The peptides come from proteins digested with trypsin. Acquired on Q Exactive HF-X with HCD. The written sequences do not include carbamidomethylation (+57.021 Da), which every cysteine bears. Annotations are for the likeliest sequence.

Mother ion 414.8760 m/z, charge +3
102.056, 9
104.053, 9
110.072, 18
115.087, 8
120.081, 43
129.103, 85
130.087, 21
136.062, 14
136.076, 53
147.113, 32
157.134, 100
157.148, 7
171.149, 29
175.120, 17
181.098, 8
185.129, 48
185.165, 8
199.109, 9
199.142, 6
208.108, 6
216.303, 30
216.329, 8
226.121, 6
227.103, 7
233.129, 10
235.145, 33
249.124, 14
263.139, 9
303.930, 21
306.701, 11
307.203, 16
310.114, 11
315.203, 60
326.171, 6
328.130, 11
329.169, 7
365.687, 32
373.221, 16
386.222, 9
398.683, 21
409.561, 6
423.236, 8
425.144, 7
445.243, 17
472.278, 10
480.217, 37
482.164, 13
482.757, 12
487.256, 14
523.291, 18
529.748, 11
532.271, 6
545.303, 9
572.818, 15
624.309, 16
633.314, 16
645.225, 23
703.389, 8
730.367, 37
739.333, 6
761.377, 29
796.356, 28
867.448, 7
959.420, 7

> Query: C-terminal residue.
Lysine (K)

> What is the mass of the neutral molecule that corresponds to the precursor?
It is 1241.606 Da, since (m/z − 1.00728) × 3 gives that value.

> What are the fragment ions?
147.11 [y1], 315.20 [y3], 487.26 [y5], 624.31 [y6], 739.33 [y7], 796.36 [y8], 398.68 [y8++], 959.42 [y9], 480.22 [y9++], 529.75 [y10++], 185.13 [b2], 129.10 [y1-H2O], 130.09 [y1-NH3], 157.13 [a2], 310.11 [internal-GN[Deamidated]H], 425.14 [internal-N[Deamidated]HGD], 110.07 [immonium H], 136.08 [immonium Y]

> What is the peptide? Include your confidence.
#1 ALVYGN[Deamidated]HGDPAK | 0.99

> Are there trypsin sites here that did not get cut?
None were missed.